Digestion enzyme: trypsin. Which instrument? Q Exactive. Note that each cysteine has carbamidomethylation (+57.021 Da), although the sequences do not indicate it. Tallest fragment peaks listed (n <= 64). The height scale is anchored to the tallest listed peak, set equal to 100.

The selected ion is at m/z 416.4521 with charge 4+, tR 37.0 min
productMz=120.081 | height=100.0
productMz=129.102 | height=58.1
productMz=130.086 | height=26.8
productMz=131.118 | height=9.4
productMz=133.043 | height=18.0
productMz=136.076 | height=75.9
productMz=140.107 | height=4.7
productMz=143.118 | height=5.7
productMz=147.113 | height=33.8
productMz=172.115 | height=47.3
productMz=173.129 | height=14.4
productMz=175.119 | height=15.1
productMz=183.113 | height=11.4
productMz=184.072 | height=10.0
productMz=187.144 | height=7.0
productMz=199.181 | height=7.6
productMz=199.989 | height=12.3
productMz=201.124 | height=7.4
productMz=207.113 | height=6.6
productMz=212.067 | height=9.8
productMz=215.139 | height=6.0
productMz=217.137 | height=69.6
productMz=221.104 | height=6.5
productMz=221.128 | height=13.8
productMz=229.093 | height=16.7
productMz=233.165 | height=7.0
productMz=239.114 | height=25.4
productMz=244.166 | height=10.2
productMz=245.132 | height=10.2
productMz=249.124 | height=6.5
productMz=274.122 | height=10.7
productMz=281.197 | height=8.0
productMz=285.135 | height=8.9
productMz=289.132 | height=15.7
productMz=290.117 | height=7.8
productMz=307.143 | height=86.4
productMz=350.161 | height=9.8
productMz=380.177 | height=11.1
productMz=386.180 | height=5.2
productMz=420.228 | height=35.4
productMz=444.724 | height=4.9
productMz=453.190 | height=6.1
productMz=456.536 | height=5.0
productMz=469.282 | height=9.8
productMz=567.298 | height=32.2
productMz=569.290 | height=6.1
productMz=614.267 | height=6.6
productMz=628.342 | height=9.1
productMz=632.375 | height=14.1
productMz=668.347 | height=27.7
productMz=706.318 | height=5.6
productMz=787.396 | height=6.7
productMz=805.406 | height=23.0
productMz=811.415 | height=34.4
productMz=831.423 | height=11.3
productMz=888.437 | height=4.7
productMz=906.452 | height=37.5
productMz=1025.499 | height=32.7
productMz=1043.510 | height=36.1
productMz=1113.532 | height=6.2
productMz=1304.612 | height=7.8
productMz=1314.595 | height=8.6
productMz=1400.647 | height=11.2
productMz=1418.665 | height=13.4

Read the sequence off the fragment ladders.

The precursor at m/z 416.4521, charge 4+, has a neutral mass of 1661.779 Da.

y ladder, starting at 19.018 for water plus a proton, read from the C-terminus:
y1 147.113: +128.095 = K
y2 307.143: +160.030 = C(+57.02)
y3 420.228: +113.085 = L/I
y4 567.298: +147.070 = F
y5 668.347: +101.049 = T
y6 805.406: +137.059 = H
y7 906.452: +101.046 = T
y8 1043.510: +137.058 = H
y10 1304.612: +261.102 = maybe F + N; order not shown
y11 1418.665: +114.053 = N
Between the last y ion and the whole peptide (MH+): 244.12 = maybe F + P, or L/I + M; order not shown

Result: [gap 244.12]N[gap 261.102]HTHTFLCK, incomplete where a mass is shown. L = Leu or Ile.

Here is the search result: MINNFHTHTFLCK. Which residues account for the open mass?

244.12 = MI (calculated 244.125)
261.102 = NF (calculated 261.111)
Whole peptide: calculated 1661.781 Da, measured 1661.779.

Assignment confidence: 0.99
Peak labels:
- 147.113: y1
- 307.143: y2
- 420.228: y3
- 567.298: y4
- 668.347: y5
- 805.406: y6
- 906.452: y7
- 1043.510: y8
- 1304.612: y10
- 1418.665: y11
- 245.132: b2
- 129.102: y1-H2O
- 130.086: y1-NH3
- 289.132: y2-H2O
- 290.117: y2-NH3
- 787.396: y6-H2O
- 888.437: y7-H2O
- 444.724: y7-H2O++
- 1025.499: y8-H2O
- 1400.647: y11-H2O
- 217.137: a2
- 221.104: int(HT-H2O)
- 221.128: int(TF-CO)
- 229.093: int(NN)
- 239.114: int(HT)
- 249.124: int(TF)
- 274.122: int(LC)
- 285.135: int(FH)
- 386.180: int(FHT)
- 120.081: Imm-F
- 133.043: Imm-C(cam)